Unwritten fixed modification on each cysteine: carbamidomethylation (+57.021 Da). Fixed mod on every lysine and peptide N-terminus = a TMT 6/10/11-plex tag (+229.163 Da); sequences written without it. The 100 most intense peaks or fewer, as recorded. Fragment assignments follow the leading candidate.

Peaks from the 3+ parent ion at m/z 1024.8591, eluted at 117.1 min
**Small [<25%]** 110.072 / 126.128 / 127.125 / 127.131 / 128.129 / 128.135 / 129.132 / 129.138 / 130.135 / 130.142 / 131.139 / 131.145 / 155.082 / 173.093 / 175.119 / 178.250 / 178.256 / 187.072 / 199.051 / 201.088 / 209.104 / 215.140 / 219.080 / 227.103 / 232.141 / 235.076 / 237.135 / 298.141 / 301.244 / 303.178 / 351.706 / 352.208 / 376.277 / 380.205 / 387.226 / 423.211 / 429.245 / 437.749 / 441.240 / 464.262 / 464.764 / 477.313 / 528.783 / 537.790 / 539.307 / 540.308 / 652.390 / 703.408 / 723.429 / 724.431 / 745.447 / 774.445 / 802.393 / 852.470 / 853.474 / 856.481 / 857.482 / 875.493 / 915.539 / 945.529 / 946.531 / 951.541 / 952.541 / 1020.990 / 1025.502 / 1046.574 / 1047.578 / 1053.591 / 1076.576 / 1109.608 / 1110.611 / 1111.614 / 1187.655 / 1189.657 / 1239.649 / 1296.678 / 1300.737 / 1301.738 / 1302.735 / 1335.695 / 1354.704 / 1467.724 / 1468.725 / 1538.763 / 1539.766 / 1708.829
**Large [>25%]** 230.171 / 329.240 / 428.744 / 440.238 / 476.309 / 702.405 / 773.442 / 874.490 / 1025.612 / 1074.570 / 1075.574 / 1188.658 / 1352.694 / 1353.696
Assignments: 175.119 y1 +R, 232.141 y2 +G, 303.178 y3 +A, 440.238 y4 +H, 539.307 y5 +V, 652.390 y6 +I, 723.429 y7 +A, 852.470 y8 +E, 951.541 y9 +V, 1109.608 y11 +GT, 1352.694 y14 +GGE, 1467.724 y15 +D, 1538.763 y16 +A, 329.240 b1 +V, 476.309 b2 +F, 702.405 b4 +PE, 773.442 b5 +A, 874.490 b6 +T, 945.529 b7 +A, 1074.570 b8 +E, 1187.655 b9 +I, 1300.737 b10 +I, 423.211 y4-NH3, 1708.829 y18-CH4SO, 856.481 b6-H2O, 301.244 a1, 745.447 a5, 1046.574 a8, 155.082 AT-H2O internal, 173.093 AT internal, 187.072 AD internal, 201.088 EA internal, 209.104 HA internal, 219.080 M(ox)A internal, 227.103 PE internal, 235.076 SM(ox) internal, 237.135 VH internal, 298.141 PEA internal, 110.072 imm(H), 230.171 cleaved tag, 126.128 reporter ion, 127.125 reporter ion, 127.131 reporter ion, 128.129 reporter ion, 128.135 reporter ion, 129.132 reporter ion, 129.138 reporter ion, 130.135 reporter ion, 130.142 reporter ion, 131.139 reporter ion, 131.145 reporter ion, 441.240 y4 iso1, 477.313 b2 iso1, 540.308 y5 iso1, 703.408 b4 iso1, 724.431 y7 iso1, 774.445 b5 iso1, 853.474 y8 iso1, 857.482 b6-H2O iso1, 875.493 b6 iso1, 946.531 b7 iso1, 952.541 y9 iso1, 1047.578 a8 iso1, 1075.574 b8 iso1, 1076.576 b8 iso2, 1110.611 y11 iso1, 1111.614 y11 iso2, 1188.658 b9 iso1, 1189.657 b9 iso2, 1301.738 b10 iso1, 1302.735 b10 iso2, 1353.696 y14 iso1, 1354.704 y14 iso2, 1468.725 y15 iso1, 1539.766 y16 iso1
Top candidate: VFPEATAEIISM(ox)ADGGEGTVEAIVHAGR
Conf.: near certain
Molecular formula: C130[13C]4H215N34[15N]O45S; Calculated mass: 3071.5437 Da; Precursor error: +3.8 ppm; Matched intensity: 83%; Cleavages seen: 22 of 27; Species: Desulfitobacterium hafniense; Precursor neutral mass: 3071.555 Da

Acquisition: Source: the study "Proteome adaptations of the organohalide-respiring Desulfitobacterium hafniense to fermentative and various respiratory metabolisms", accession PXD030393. The sample under study is from Desulfitobacterium hafniense DCB-2. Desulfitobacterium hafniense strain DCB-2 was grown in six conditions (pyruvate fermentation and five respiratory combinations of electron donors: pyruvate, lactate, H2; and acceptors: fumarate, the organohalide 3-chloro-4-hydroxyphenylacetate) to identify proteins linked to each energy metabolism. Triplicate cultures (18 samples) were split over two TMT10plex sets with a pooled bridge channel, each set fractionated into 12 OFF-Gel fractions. Recorded for this sample: strain: DCB-2; material: cells; extract: OFF-Gel peptide fraction; fraction: 01. Digestion: trypsin. Fragmentation: HCD; instrument: Orbitrap Fusion Lumos.